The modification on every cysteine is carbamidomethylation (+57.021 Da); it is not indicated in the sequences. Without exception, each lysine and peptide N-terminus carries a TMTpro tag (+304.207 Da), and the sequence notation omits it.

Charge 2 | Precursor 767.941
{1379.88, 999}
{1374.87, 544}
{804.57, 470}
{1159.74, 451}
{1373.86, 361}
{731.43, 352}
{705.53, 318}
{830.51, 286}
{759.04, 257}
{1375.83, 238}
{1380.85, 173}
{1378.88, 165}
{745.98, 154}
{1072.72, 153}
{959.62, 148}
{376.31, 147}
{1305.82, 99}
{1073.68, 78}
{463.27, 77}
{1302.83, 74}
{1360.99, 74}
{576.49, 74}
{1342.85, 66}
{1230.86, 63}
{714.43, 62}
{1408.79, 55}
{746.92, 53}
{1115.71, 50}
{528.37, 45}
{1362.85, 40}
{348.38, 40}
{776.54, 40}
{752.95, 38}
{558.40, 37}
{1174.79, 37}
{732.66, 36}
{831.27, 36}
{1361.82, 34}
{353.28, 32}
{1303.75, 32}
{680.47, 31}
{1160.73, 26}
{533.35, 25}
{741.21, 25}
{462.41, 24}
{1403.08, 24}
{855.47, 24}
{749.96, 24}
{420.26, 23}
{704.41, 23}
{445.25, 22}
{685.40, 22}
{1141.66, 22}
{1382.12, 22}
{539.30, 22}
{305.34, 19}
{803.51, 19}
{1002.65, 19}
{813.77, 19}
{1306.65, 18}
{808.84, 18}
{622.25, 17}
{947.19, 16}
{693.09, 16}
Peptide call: ASLEVPTATSVR
Conf.: 50%
Alternative assignments: ASIEVPTATSVR - 50%
Neutral mass: 1533.867 Da
Assignments (top candidate): 348.38 [a1]; 376.31 [b1]; 462.41 [y4]; 463.27 [b2]; 533.35 [y5]; 558.40 [b3-H2O]; 576.49 [b3]; 705.53 [b4]; 714.43 [y7-NH3]; 731.43 [y7]; 759.04 [p-H2O²⁺]; 776.54 [a5]; 804.57 [b5]; 830.51 [y8]; 959.62 [y9]; 1002.65 [b7]; 1072.72 [y10]; 1073.68 [b8]; 1141.66 [y11-H2O]; 1159.74 [y11]; 1160.73 [y11 M+1]; 1174.79 [b9]; 1342.85 [b11-H2O]; 1360.99 [b11]; 1361.82 [b11 M+1]

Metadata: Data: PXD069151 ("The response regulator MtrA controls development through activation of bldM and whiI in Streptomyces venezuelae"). The analysed material came from Streptomyces venezuelae. The study asks how the response regulator MtrA controls development in Streptomyces venezuelae, whose deletion mutant is bald on R2YE but sporulates on MYM agar. Wild-type and mtrA deletion strains were grown on MYM or R2YE (without glucose) agar and compared by TMT-multiplexed proteomics. Proteolysis was carried out with trypsin. For these measurements the instrument was Orbitrap Eclipse and fragmentation was done by CID. The fragment scans are low resolution (about ±0.5 m/z).